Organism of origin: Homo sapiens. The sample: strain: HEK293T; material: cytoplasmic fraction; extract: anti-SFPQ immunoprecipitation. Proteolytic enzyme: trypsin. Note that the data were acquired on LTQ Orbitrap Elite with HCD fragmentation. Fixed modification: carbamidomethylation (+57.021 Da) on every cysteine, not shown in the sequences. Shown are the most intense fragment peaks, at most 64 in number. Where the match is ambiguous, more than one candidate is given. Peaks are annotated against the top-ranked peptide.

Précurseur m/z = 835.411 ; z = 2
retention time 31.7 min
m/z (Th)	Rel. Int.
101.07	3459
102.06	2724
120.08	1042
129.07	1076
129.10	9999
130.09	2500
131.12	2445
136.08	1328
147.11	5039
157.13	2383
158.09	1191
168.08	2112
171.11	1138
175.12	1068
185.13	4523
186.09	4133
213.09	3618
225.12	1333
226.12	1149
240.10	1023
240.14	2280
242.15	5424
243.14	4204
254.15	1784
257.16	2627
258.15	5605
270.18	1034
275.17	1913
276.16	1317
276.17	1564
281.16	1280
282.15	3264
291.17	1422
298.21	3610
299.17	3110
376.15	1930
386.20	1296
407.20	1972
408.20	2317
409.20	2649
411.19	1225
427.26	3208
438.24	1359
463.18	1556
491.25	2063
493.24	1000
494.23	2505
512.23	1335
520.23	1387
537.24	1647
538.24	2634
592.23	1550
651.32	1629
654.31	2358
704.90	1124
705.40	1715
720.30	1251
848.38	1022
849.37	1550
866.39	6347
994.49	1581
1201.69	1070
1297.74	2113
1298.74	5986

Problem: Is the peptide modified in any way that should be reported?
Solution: None.

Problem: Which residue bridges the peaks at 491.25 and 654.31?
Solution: The separation is 163.06, consistent with tyrosine (Y) at residue mass 163.06.

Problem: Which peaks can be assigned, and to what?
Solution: [(147.11, "y1"), (275.17, "y2"), (491.25, "y4"), (654.31, "y5"), (866.39, "y7"), (994.49, "y8"), (186.09, "b2"), (299.17, "b3"), (129.10, "y1-H2O"), (130.09, "y1-NH3"), (257.16, "y2-H2O"), (258.15, "y2-NH3"), (386.20, "y3-H2O"), (848.38, "y7-H2O"), (849.37, "y7-NH3"), (168.08, "b2-H2O"), (281.16, "b3-H2O"), (282.15, "b3-NH3"), (411.19, "b4-NH3"), (512.23, "b5-NH3"), (101.07, "a1"), (158.09, "a2"), (463.18, "int(PDYS)"), (592.23, "int(PDYSE)"), (102.06, "Imm-E"), (120.08, "Imm-F"), (136.08, "Imm-Y")]

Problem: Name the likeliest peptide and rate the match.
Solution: QGLETFKPDYSEQK (confidence 0.99)

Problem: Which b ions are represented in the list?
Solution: b2 and b3.